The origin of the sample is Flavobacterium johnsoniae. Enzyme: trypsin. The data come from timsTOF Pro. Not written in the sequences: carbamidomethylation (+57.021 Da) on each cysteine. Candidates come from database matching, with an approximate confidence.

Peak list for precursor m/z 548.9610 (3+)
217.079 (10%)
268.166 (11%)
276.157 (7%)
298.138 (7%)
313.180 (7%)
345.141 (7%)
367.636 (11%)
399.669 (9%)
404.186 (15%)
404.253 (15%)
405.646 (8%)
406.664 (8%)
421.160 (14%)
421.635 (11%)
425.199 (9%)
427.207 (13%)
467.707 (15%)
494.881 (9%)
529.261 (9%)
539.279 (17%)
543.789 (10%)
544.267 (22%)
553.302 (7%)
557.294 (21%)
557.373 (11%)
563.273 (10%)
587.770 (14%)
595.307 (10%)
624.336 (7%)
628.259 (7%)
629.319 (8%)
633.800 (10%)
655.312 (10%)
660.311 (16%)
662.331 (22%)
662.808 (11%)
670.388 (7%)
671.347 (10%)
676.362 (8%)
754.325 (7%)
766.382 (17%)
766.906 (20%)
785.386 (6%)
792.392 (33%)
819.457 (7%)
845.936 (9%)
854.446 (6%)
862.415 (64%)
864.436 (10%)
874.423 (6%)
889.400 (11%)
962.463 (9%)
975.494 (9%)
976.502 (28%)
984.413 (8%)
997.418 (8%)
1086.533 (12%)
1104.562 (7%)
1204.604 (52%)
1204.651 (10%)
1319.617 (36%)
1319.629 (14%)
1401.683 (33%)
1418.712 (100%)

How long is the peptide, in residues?
It has 14 residues.

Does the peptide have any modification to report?
No reportable modification.

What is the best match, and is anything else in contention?
ILVDTQLAEEEKEK
Chance of being right: 0.99

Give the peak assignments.
276.16: y_2+
345.14: int DTQ
404.25: y_3+
660.31: y_11++
662.33: y_5+
670.39: b_6+
676.36: b_12-H2O++
766.38: y_13++
862.42: y_7+
975.49: y_8+
1086.53: y_9-NH3+
1204.60: y_10+
1319.63: y_11+
1401.68: y_12-NH3+
1418.71: y_12+

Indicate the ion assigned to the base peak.
m/z 1418.712, ion y_12+, the last 12 residues (VDTQLAEEEKEK), charge 1+.

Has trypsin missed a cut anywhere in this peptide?
After K12; 1 in total.

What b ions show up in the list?
b6.

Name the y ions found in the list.
y2, y3, y5, y7, y8, y10, y11, y12 and y13.